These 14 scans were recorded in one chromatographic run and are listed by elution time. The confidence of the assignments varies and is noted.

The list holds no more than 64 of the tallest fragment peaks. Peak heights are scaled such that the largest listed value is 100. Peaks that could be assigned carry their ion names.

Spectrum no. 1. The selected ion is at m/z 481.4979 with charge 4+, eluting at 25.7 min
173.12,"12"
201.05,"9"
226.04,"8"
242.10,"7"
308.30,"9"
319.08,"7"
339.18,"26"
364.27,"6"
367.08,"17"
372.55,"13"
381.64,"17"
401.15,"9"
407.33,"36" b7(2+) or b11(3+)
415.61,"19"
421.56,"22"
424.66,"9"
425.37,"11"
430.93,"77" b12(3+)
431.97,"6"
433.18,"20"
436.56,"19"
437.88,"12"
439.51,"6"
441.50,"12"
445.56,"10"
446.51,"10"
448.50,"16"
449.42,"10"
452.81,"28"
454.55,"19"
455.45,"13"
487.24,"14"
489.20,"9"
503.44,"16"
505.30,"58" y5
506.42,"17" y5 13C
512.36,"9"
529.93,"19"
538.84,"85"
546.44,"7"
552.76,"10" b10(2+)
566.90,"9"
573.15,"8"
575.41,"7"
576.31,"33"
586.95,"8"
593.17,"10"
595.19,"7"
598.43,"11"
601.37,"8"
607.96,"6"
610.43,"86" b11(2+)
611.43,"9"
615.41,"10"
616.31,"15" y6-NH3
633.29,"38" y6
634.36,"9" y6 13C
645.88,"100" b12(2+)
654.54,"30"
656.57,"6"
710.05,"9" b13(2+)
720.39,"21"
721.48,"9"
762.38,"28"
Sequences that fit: {"SAH[+57.0215]KGFKGAYDAQGTLSK": "very low, 10%", "SAHKGFK[+57.0215]GAYDAQGTLSK": "very low, 10%", "[+57.0215]-SAHKGFKGAYDAQGTLSK": "very low, 10%", "SAHK[+57.0215]GFKGAYDAQGTLSK": "very low, 5%"}

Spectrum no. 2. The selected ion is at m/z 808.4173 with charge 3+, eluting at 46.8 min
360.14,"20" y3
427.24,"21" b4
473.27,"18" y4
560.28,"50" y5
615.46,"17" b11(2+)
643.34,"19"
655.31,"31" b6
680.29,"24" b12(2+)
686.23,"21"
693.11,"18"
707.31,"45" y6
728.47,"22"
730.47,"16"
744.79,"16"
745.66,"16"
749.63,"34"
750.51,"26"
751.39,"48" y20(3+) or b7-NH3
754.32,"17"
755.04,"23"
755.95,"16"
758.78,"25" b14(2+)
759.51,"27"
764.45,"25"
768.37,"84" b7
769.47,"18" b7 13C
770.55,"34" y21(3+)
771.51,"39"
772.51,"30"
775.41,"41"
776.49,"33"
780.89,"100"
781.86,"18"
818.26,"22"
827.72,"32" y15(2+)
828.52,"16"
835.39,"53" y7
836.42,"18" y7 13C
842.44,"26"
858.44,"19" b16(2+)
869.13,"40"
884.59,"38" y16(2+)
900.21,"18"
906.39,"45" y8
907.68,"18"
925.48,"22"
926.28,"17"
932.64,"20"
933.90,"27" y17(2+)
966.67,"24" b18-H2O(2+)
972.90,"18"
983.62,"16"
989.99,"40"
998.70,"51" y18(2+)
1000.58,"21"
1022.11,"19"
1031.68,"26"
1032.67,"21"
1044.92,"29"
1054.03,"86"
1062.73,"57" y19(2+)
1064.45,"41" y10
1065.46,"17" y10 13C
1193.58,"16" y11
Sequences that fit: {"IGKQEVIKGFEEGTAQM[+15.9949]SLGQR with an M+1 precursor": "very high, 99%"}

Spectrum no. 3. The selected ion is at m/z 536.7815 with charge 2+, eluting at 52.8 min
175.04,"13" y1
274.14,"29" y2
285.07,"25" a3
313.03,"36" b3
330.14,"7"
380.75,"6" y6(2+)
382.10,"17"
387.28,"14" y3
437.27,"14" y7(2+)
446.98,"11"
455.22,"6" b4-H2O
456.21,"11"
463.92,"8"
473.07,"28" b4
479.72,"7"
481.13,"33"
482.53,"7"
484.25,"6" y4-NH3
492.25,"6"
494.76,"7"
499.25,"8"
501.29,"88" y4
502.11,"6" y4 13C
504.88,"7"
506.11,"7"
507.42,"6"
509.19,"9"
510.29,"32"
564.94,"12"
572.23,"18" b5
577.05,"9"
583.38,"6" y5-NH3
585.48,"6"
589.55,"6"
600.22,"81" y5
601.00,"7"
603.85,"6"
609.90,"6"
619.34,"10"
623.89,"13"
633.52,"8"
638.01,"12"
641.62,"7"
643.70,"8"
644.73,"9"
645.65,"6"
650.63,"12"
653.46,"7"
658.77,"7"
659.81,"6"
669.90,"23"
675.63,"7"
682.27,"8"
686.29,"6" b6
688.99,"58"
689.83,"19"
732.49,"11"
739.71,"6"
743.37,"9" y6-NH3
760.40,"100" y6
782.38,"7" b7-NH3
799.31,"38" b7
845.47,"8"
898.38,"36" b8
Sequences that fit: {"[+27.9949]-GNLC[+57.0215]VNLVR": "low, 60%", "[+27.9949]-GNLC[+57.0215]VNIVR": "very low, 30%"}

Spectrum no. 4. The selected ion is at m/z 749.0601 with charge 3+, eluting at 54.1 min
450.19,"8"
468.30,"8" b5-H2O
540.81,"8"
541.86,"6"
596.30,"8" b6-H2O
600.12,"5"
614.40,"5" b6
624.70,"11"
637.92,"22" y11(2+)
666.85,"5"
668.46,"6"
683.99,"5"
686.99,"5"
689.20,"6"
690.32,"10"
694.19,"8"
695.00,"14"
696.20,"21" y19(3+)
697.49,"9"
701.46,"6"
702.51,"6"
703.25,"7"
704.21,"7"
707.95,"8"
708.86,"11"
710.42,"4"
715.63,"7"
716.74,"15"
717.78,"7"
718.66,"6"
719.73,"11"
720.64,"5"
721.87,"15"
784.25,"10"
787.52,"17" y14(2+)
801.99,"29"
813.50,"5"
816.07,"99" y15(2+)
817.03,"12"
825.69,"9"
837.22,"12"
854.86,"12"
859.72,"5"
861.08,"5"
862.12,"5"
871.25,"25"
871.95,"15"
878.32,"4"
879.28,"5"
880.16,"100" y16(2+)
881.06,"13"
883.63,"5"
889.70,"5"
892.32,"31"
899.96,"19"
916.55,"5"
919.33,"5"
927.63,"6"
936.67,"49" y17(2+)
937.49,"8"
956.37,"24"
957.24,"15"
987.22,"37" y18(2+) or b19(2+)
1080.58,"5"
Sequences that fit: {"GTLTLQGDALSQADVNLKM[+15.9949]PR with an M+1 precursor": "high, 85%"}

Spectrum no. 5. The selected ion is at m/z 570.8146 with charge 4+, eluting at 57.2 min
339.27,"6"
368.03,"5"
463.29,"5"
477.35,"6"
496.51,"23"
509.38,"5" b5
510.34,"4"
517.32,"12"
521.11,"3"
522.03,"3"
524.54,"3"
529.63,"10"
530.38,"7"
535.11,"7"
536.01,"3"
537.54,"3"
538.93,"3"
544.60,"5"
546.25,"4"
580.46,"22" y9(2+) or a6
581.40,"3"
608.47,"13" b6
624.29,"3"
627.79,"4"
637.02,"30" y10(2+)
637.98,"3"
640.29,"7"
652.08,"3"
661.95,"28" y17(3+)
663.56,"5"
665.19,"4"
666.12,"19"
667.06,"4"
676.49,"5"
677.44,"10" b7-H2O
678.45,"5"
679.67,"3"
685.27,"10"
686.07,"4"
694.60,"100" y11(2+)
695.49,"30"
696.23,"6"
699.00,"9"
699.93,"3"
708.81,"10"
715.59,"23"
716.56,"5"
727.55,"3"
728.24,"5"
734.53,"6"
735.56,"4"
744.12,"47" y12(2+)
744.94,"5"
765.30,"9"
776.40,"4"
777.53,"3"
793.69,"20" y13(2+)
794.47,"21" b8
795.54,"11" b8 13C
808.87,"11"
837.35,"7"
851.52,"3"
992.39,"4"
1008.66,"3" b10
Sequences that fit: {"VPTPNVSVVDLTC[+57.0215]RLEK[+57.0215]PAK": "low, 40%", "VPTPNVSVVDLTC[+57.0215]RLE[+57.0215]KPAK": "very low, 25%"}

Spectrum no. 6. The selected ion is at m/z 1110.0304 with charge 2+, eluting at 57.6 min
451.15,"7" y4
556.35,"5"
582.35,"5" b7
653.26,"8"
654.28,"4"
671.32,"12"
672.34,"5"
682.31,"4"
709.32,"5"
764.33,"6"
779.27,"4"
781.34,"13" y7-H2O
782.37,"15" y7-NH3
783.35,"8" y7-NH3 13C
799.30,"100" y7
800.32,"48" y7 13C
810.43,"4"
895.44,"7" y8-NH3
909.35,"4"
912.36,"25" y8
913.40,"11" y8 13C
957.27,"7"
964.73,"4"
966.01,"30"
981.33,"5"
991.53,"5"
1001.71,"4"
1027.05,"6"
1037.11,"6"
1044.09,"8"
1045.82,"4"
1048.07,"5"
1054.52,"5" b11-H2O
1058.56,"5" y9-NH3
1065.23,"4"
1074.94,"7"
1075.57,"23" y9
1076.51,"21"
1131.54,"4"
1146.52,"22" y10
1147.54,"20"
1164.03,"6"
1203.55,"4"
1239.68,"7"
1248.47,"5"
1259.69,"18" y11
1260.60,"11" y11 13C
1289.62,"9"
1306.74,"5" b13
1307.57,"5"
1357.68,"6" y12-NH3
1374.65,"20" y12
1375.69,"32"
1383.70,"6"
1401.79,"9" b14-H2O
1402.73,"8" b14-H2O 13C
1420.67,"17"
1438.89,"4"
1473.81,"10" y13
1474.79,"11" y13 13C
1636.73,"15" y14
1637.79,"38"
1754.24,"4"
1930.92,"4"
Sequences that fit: {"GSSGPPVYVDLAYIPNHC[+57.0215]SGK with an M+1 precursor": "low, 45%", "GSSGPPVYVDLAYIPN[+0.9840]HC[+57.0215]SGK": "very low, 10%"}

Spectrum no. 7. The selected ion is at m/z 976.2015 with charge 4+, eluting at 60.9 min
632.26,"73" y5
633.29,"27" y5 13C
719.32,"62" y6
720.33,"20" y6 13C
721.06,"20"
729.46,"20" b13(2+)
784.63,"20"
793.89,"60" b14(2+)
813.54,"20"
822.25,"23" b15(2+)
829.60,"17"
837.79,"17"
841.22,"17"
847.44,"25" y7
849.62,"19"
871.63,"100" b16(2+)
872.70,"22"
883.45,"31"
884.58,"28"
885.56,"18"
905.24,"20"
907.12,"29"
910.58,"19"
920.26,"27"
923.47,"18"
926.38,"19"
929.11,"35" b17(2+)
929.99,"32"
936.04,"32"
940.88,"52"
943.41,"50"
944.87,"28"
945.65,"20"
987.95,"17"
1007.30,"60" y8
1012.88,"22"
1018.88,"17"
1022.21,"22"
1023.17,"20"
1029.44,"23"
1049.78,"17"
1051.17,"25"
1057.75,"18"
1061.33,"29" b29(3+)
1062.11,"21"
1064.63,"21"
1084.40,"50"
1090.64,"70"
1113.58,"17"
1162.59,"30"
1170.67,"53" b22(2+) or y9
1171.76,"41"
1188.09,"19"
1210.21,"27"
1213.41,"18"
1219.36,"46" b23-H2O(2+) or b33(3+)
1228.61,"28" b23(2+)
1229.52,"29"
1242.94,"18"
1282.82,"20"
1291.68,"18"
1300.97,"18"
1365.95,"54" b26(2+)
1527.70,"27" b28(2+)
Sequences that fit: {"EQPRPHVSVNSLLQGVDANGLQN[+0.9840]GSMYC[+57.0215]QSPEC[+57.0215]AR with an M+2 precursor": "moderate, 70%", "EQPRPHVSVNSLLQGVDAN[+0.9840]GLQNGSMYC[+57.0215]QSPEC[+57.0215]AR with an M+2 precursor": "very low, 10%"}

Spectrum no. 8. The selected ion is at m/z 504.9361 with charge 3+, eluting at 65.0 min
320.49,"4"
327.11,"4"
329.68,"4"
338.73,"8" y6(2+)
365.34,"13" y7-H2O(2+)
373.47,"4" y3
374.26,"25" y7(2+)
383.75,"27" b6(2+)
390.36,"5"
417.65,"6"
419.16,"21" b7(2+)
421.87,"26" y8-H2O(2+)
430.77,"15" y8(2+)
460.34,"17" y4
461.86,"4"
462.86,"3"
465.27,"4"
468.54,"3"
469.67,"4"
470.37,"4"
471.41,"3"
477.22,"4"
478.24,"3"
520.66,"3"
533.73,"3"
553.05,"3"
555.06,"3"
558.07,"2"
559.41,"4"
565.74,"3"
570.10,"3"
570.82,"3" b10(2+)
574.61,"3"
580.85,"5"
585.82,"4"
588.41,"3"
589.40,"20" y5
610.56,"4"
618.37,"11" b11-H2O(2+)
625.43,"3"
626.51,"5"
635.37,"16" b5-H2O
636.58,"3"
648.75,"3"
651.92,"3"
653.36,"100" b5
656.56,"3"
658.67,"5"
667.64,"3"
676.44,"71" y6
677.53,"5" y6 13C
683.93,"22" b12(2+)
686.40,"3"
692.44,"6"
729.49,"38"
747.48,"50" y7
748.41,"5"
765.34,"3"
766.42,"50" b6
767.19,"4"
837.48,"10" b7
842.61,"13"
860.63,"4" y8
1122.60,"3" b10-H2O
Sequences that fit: {"[+27.9949]-KYDAFLASESLIK": "low, 40%", "K[+27.9949]YDAFLASESLIK": "very low, 15%"}

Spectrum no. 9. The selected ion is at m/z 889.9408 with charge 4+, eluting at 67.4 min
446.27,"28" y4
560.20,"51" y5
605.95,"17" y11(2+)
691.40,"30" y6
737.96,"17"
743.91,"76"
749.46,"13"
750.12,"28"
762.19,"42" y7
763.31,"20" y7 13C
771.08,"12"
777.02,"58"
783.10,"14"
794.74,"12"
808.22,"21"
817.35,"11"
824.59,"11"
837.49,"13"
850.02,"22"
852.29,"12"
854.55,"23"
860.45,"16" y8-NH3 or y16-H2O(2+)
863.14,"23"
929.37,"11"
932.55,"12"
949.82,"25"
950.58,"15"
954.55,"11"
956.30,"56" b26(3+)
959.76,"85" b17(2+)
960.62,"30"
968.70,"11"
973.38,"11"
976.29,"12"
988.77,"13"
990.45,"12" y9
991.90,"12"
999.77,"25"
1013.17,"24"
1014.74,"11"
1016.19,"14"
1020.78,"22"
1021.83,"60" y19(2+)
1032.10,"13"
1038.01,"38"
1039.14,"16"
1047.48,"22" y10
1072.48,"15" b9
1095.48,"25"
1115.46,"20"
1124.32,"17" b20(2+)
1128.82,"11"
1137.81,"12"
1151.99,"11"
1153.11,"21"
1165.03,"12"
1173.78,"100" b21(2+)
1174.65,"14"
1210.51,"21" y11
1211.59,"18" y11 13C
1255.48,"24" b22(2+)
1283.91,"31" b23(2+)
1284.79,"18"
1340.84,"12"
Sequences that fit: {"KLQEESDLELAKETFGVNNTVYGIDAMNPSSR with an M+1 precursor": "moderate, 80%", "KLQEESDLELAKETFGVNN[+0.9840]TVYGIDAMNPSSR": "very low, 5%"}

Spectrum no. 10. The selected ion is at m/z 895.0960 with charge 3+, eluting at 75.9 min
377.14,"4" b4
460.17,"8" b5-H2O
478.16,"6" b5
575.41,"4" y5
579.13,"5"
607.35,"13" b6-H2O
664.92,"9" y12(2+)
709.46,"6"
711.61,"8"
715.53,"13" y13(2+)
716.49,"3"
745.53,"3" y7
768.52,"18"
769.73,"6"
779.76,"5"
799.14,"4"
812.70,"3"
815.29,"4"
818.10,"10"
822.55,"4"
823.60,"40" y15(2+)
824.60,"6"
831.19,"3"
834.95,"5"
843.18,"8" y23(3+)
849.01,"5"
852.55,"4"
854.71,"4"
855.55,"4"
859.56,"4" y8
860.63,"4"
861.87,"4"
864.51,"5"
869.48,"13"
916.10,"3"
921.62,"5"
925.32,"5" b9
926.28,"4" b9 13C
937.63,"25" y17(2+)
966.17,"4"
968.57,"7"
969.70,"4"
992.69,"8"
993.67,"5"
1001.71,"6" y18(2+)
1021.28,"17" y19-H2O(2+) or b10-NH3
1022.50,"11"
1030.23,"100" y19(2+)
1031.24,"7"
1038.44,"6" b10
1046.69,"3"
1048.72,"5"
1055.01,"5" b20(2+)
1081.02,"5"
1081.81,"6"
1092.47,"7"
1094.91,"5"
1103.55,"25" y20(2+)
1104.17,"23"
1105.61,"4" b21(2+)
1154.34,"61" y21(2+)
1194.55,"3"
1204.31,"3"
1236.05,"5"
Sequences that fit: {"[+27.9949]-GAGYTFGQDISETFNHANGLTLVSR": "high, 85%"}

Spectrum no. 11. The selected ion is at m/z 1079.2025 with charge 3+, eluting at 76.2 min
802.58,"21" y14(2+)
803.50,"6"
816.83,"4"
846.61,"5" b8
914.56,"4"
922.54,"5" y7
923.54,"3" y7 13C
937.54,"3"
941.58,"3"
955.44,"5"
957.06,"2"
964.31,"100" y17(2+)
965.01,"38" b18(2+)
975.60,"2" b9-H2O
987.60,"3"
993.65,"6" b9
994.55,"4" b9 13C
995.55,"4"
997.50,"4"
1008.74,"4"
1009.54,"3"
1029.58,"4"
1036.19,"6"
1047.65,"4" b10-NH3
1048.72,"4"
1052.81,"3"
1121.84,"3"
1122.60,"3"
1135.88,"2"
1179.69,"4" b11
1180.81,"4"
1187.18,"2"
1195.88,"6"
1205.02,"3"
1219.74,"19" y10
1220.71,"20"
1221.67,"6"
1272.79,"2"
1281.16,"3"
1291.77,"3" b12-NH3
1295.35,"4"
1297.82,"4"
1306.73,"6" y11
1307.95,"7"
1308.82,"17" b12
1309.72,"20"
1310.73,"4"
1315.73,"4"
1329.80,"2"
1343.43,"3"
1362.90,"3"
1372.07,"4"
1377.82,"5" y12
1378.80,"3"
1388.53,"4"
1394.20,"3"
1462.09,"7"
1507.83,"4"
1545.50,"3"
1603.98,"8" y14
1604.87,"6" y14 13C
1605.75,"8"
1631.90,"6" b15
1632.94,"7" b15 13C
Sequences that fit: {"LSIFADKAFADEPPEPEASPSLWEIEFAK with an M+1 precursor": "high, 90%"}

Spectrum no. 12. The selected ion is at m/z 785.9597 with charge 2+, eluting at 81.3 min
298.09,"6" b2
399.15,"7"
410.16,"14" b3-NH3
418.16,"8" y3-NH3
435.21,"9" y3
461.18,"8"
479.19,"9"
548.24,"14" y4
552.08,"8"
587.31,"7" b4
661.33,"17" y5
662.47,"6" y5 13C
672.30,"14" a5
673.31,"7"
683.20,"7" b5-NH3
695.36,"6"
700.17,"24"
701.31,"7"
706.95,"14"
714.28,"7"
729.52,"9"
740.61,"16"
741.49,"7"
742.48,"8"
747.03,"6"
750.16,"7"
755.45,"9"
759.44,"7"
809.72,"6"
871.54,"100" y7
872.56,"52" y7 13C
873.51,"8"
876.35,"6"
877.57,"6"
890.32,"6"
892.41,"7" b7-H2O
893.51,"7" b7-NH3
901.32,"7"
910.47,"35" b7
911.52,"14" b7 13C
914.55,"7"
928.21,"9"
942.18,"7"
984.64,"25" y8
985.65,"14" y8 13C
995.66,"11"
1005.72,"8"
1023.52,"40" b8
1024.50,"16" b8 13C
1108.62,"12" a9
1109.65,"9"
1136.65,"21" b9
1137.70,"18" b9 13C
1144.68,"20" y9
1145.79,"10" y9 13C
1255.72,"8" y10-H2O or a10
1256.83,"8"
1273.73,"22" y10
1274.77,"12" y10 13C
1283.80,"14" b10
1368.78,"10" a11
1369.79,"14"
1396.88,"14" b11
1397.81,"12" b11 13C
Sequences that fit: {"[+27.9949]-LREC[+57.0215]LPLIIFLR": "moderate, 80%"}

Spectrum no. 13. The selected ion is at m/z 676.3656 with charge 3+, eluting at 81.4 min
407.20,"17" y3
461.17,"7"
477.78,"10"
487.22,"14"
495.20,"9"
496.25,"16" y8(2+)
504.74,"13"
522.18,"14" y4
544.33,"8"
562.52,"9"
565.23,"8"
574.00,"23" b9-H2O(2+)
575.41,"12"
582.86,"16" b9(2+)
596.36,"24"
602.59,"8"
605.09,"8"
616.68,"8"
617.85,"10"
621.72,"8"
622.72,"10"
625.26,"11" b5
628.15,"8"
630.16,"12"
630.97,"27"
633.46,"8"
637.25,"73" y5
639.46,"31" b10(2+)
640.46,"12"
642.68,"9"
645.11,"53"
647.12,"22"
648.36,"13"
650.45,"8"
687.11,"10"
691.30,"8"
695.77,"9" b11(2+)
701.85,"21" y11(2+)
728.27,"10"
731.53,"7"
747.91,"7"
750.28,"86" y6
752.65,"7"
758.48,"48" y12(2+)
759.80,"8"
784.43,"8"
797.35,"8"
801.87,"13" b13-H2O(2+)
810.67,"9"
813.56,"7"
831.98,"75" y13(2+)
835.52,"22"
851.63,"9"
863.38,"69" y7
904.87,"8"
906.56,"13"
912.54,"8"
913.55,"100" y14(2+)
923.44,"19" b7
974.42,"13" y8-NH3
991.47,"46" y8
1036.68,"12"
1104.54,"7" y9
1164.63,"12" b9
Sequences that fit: {"SNYFLK[+57.0215]IIQLLDDYPK": "moderate, 75%"}

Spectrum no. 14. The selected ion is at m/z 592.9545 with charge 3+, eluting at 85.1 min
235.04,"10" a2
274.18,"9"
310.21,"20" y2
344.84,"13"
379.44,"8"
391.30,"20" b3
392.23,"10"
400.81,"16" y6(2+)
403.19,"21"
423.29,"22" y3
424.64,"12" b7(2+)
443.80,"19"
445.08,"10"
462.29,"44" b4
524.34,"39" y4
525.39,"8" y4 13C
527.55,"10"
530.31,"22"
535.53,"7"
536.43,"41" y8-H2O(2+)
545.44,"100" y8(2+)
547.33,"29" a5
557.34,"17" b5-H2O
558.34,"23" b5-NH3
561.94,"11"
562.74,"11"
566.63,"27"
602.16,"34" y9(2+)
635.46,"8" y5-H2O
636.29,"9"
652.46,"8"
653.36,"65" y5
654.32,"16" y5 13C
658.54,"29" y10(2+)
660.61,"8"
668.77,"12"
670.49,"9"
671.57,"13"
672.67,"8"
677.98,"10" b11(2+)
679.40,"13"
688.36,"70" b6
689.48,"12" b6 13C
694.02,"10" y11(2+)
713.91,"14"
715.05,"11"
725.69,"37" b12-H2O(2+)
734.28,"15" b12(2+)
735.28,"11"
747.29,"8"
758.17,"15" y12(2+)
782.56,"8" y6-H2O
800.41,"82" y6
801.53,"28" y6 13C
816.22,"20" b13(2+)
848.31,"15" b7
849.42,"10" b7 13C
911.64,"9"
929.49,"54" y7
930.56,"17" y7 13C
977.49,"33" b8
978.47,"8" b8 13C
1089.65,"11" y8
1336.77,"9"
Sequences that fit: {"N[+0.9840]FQAILC[+57.0215]EFETLYK": "low, 60%", "NFQ[+0.9840]AILC[+57.0215]EFETLYK": "very low, 35%"}

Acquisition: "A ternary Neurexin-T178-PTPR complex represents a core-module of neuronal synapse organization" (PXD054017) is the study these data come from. Species listed for the study: Mus musculus and Rattus norvegicus. Sample conditions: material: brain membrane fraction; treatment: affinity purification with anti-GBRG2; method: Orbitrap Elite, CID top10. Protein cleavage by trypsin. The spectra were recorded with CID fragmentation. The fragment scans are low resolution (about ±0.5 m/z).